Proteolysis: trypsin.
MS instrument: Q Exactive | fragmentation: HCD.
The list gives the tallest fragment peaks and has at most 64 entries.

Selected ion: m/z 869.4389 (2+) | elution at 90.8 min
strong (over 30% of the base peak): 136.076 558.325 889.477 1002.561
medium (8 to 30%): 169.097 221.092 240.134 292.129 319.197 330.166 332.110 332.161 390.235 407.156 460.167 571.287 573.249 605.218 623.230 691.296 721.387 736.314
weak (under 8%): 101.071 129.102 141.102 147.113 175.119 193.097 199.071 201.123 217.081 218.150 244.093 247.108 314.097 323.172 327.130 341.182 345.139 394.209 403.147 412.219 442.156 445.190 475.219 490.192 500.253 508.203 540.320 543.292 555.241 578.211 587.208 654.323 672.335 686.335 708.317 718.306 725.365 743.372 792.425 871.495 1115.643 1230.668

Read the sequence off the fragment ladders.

The precursor ion (m/z 869.4389, charge 2+) has a neutral mass of 1736.863 Da.

y series, read from the C-terminus, starting from water plus a proton (19.018):
y1 147.113: +128.095 = K
y2 218.150: +71.037 = A
y3 319.197: +101.047 = T
y4 390.235: +71.038 = A
y6 558.325: +168.090 = a mass that would fit A + P
y7 721.387: +163.062 = Y
y8 792.425: +71.038 = A
y9 889.477: +97.052 = P
y10 1002.561: +113.084 = L/I
y11 1115.643: +113.082 = L/I
y12 1230.668: +115.025 = D
MH+ - last y ion: 507.20 = unidentified residues

Beginning at a proton (1.007), read the b ions from the N-terminus:
b2 221.092: +220.085 = a mass that would fit G + Y
b3 292.129: +71.037 = A
b4 407.156: +115.027 = D
b5 508.203: +101.047 = T
b6 623.230: +115.027 = D
b7 736.314: +113.084 = L/I

Together the steps give (220.085 Da)ADTDLLPAY(168.090 Da)ATAK, with each open stretch written as its mass. Any L could be I.

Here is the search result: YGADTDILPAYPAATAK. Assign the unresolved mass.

- YG: calculated 220.085, observed 220.085
- PA: calculated 168.090, observed 168.090
The peptide's calculated mass is 1736.862 Da.

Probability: 99%
Peaks accounted for: 889.477 [y9]; 558.325 [y6]; 136.076 [imm. Y]; 1002.561 [y10]; 221.092 [b2]; 407.156 [b4]; 721.387 [y7]; 623.230 [b6]; 169.097 [int PA]; 736.314 [b7]; 332.161 [int PAY]; 292.129 [b3]; 571.287 [int PAYPAA]; 332.110 [int DTD]; 240.134 [int PAA]; 319.197 [y3]; 330.166 [int TDI]; 390.235 [y4]; 605.218 [b6-H2O]; 708.317 [a7]; 1115.643 [y11]; 341.182 [int PAAT]; 217.081 [int DT]; 403.147 [int ADTD]; 412.219 [int PAATA]; 244.093 [int GAD]; 1230.668 [y12]; 718.306 [b7-H2O]; 129.102 [y1-H2O]; 445.190 [int DTDI]; 314.097 [int DTD-H2O]; 792.425 [y8]; 490.192 [b5-H2O]; 147.113 [y1]; 218.150 [y2]; 500.253 [int PAYPA]; 141.102 [int PA-CO]; 345.139 [int GADT]; 193.097 [a2]; 201.123 [y2-NH3]; 199.071 [int DT-H2O]; 508.203 [b5]